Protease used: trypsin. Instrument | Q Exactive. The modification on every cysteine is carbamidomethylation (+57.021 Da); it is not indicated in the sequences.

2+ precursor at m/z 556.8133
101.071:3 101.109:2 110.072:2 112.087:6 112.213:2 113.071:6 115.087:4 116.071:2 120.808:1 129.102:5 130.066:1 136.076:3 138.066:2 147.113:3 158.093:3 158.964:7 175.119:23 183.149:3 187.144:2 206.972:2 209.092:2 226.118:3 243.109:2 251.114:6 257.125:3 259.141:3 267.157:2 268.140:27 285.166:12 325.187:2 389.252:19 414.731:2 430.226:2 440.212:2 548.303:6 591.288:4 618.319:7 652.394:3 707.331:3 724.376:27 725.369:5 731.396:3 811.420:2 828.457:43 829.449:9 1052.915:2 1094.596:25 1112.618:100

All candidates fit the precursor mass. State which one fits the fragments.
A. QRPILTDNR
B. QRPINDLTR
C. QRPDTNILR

Option B: QRPINDLTR. The number of matched b and y ions is 6 for A, 8 for B and 5 for C.

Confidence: almost certain, 99%
Peaks accounted for: a(1)+ at 101.071, imm. R-NH3 at 112.087, y(1)-NH3+ at 158.093, y(1)+ at 175.119, y(2)-NH3+ at 259.141, b(2)-H2O+ at 267.157, b(2)-NH3+ at 268.140, b(2)+ at 285.166, internal PIN at 325.187, y(3)+ at 389.252, y(7)++ at 414.731, internal PIND at 440.212, precursor-NH3++ at 548.303, y(5)+ at 618.319, b(6)+ at 724.376, y(6)+ at 731.396, y(7)-NH3+ at 811.420, y(7)+ at 828.457, precursor+ at 1112.618